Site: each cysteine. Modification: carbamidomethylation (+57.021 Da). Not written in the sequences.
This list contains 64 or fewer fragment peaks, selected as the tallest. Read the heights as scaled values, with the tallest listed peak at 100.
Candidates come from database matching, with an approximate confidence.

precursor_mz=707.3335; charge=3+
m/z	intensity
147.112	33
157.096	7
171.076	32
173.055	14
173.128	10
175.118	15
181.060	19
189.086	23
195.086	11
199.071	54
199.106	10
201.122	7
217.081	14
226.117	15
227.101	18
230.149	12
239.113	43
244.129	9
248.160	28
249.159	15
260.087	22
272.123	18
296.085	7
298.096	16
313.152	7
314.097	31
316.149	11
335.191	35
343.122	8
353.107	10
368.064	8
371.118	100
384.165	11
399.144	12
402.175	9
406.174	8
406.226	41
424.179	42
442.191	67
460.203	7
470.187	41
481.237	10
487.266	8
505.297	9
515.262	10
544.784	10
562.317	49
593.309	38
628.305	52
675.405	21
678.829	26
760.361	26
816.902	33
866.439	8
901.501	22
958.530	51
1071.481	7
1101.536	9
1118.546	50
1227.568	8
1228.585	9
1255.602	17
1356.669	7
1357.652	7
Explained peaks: 147.11 (y1), 157.10 (GV internal), 173.06 (DG internal), 189.09 (a2), 199.07 (b2-H2O), 199.11 (PE-CO internal), 217.08 (b2), 227.10 (PE internal), 230.15 (y2-H2O), 239.11 (TH internal), 248.16 (y2), 260.09 (SDG internal), 272.12 (DGV internal), 298.10 (HC internal), 314.10 (b3-H2O), 335.19 (y3), 371.12 (b4-H2O), 384.17 (YTH-H2O internal), 399.14 (THC internal), 402.18 (YTH internal), 406.23 (y4), 470.19 (b5-H2O), 505.30 (y5), 515.26 (LYTH internal), 562.32 (y6), 628.31 (y12++), 675.41 (y7), 678.83 (y13++), 760.36 (y14++), 816.90 (y15++), 866.44 (y16++), 901.50 (y9), 1118.55 (y11), 1255.60 (y12)
Call: ESDGVLYTHCGPEIGVASTK (prob. 99%)
PTMs: only the fixed ones; Share of listed intensity explained: 66%; Protein: Glutamine--fructose-6-phosphate aminotransferase [isomerizing] (glmS, A0A0K2GGT3)

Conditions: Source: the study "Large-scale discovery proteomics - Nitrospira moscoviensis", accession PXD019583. The sample was taken from Nitrospira moscoviensis. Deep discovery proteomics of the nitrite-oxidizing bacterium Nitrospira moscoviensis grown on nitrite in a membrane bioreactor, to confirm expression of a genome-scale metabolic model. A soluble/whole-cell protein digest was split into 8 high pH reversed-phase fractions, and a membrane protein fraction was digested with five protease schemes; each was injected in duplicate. Experimental condition: run type: fraction series; strain: M-1; genome: NZ_CP011801.1; material: cells; medium: NOB mineral salts medium with nitrite; setting: membrane bioreactor, steady state; extract: soluble protein fraction, high pH reversed-phase fractionated; fraction: high pH fraction 3. Digest: trypsin. Which instrument? Q Exactive.